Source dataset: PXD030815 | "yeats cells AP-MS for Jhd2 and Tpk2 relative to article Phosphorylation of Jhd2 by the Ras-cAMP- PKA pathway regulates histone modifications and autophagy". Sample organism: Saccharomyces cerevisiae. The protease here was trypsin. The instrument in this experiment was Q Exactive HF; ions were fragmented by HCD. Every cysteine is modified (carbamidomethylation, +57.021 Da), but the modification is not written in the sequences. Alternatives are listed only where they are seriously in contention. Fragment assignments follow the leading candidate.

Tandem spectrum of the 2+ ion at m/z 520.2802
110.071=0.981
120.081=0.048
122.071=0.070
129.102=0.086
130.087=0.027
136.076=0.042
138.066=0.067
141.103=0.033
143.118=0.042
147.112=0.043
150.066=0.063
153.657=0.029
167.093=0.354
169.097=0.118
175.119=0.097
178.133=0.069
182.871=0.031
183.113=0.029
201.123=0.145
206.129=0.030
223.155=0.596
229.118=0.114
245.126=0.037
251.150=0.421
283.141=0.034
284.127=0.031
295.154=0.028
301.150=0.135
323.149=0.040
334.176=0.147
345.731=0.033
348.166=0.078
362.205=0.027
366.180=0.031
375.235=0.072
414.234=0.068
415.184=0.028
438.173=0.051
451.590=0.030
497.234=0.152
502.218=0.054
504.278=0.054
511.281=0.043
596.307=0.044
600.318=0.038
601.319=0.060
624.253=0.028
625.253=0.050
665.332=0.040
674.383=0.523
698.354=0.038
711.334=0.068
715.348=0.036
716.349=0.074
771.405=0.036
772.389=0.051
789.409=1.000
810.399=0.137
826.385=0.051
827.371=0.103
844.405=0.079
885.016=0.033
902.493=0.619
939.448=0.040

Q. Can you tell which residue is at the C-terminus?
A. The residue is arginine (R).

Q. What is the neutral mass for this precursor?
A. M = (m/z − 1.00728) × 2 = 1038.546 Da.

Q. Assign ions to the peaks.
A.
* 110.071 = imm. H
* 175.119 = y1
* 183.113 = internal-LS-H2O
* 201.123 = internal-LS
* 223.155 = a2
* 229.118 = internal-LD
* 245.126 = y2-NH3
* 251.150 = b2
* 348.166 = b3-H2O
* 366.180 = b3
* 375.235 = y3
* 415.184 = internal-DGIE
* 504.278 = y4
* 674.383 = y6
* 771.405 = y7-H2O
* 772.389 = y7-NH3
* 789.409 = y7
* 902.493 = y8

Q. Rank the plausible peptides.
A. HLDGIELSR
Confidence: 0.99